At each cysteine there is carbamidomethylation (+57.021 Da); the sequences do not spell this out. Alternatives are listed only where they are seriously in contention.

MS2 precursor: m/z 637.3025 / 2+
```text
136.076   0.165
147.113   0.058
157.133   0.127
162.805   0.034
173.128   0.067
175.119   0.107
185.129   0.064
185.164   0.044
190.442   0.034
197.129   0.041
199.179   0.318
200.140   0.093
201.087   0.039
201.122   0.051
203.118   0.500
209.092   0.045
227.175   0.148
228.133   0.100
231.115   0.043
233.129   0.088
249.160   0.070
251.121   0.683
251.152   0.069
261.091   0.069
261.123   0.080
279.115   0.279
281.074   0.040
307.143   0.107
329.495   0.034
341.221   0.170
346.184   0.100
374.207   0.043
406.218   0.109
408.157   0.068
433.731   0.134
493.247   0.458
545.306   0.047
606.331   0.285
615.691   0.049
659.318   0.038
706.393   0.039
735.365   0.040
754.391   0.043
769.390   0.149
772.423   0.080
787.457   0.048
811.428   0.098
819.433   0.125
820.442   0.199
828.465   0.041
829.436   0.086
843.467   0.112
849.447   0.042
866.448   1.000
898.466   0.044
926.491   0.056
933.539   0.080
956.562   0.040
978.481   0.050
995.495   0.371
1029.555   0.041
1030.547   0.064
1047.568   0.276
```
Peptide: FMEPYIFGNR - confident
Matched intensity: 50%; Cleavages seen: 7 of 9; Protein's organism: Cricetulus griseus; Precursor neutral mass: 1272.590 Da
What each peak is:
175.119: y1+
346.184: y3+
493.247: y4+
606.331: y5+
769.390: y6+
866.448: y7+
433.731: y7++
995.495: y8+
279.115: b2+
408.157: b3+
978.481: y8-NH3+
251.121: a2+
233.129: PY-CO internal
261.091: ME internal
261.123: PY internal
374.207: PYI internal
136.076: Y immonium

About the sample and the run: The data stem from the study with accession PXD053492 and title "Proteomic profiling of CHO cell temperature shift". The sample derives from Cricetulus griseus. The sample: strain: CHO-K1 (monoclonal antibody producing); material: cells; medium: SFM-II; treatment: temperature shift to 31 °C. The proteins underwent trypsin digestion. Setup: Orbitrap Eclipse, HCD.